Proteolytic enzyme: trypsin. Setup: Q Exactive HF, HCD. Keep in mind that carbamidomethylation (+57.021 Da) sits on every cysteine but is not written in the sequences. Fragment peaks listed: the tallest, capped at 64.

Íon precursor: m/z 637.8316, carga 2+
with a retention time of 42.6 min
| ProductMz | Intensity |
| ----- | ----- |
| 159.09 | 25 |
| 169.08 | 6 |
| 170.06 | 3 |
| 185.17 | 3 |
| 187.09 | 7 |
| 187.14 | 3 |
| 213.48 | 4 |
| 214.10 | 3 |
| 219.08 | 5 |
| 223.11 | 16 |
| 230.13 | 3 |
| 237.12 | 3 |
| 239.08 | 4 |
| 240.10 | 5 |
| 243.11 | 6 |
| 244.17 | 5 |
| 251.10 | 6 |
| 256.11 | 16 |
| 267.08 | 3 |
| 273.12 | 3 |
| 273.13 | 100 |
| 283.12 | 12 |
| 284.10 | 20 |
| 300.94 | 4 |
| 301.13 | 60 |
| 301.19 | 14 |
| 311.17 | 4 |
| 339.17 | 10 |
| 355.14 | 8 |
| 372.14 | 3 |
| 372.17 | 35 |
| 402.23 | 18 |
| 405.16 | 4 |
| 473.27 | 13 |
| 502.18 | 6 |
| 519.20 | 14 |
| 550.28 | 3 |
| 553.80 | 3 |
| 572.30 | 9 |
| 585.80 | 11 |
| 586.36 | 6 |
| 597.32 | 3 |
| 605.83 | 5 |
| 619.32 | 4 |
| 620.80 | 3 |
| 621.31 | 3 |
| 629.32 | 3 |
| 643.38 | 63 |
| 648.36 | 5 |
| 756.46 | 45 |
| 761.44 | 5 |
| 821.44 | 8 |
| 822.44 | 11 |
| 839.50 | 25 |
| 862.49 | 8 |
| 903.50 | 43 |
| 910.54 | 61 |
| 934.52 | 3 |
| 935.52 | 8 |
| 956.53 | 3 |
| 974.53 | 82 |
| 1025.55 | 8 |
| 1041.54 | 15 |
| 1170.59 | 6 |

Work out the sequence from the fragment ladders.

Converting the precursor at m/z 637.8316 (2+) to neutral mass gives 1273.649 Da.

Reading from the C-terminal end, the y series starts at water plus a proton (19.018):
y2 244.17: +225.15 = possibly K + P (order not shown)
y3 301.19: +57.02 = G
y4 402.23: +101.04 = T
y5 473.27: +71.04 = A
y6 586.36: +113.09 = L/I
y7 643.38: +57.02 = G
y8 756.46: +113.08 = L/I
y9 903.50: +147.04 = M(+15.99)
y10 974.53: +71.03 = A
Last y ion to whole peptide (MH+): 300.13 = possibly H + Y, or N + W (order not shown)

The b series is read from the N-terminus and starts from a proton (1.007):
b2 301.13: +300.12 = possibly H + Y, or N + W (order not shown)
b3 372.17: +71.04 = A
b4 519.20: +147.03 = M(+15.99)

From these steps alone: [300.12 Da]AM[Oxidation]LGLATG[225.15 Da]. Any L could be I.

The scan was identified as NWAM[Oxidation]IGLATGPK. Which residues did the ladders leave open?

NW weighs 300.122, for the gap of 300.12.
PK weighs 225.148, for the gap of 225.15.
Whole peptide: calculated 1273.649 Da, measured 1273.649.

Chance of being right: 0.99
Assignments: imm(W) = 159.09 | AM[Oxidation] internal = 219.08 | y2 = 244.17 | a2 = 273.13 | b2-H2O = 283.12 | b2-NH3 = 284.10 | b2 = 301.13 | y3 = 301.19 | b3-NH3 = 355.14 | b3 = 372.17 | y4 = 402.23 | WAM[Oxidation] internal = 405.16 | y5 = 473.27 | b4-NH3 = 502.18 | b4 = 519.20 | y11-NH3(2+) = 572.30 | y6 = 586.36 | parent-CH4SO(2+) = 605.83 | parent-NH3(2+) = 629.32 | y7 = 643.38 | y8 = 756.46 | y9-CH4SO = 839.50 | y9 = 903.50 | y10-CH4SO = 910.54 | y10-H2O = 956.53 | y10 = 974.53